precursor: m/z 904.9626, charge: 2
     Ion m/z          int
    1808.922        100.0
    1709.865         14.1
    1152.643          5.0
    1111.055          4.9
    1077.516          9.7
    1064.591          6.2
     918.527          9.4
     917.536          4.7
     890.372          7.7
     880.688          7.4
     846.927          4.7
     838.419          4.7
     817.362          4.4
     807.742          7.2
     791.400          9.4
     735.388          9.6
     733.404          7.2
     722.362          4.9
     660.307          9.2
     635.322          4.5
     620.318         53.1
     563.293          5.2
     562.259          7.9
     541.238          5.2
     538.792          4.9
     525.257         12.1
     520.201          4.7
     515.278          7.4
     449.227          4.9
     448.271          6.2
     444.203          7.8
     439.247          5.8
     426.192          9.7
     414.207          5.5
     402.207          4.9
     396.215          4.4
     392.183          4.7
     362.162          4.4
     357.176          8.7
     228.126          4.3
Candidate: VQESVDSFAILGDSTLK - firm, 99%
Theoretical neutral mass: 1807.9204 Da; Precursor error: -5.4 ppm; Matched intensity: 61%; Bond coverage: 10 of 16; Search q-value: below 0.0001
Fragment ions: 448.271 (y4), 563.293 (y5), 620.318 (y6), 733.404 (y7), 917.536 (y9), 1064.591 (y10), 791.400 (y15²⁺), 1709.865 (y16), 357.176 (b3), 444.203 (b4), 846.927 (y16-NH3²⁺), 426.192 (b4-H2O), 525.257 (b5-H2O), 1808.922 (precursor)

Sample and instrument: The protein sample was treated with trypsin for digestion.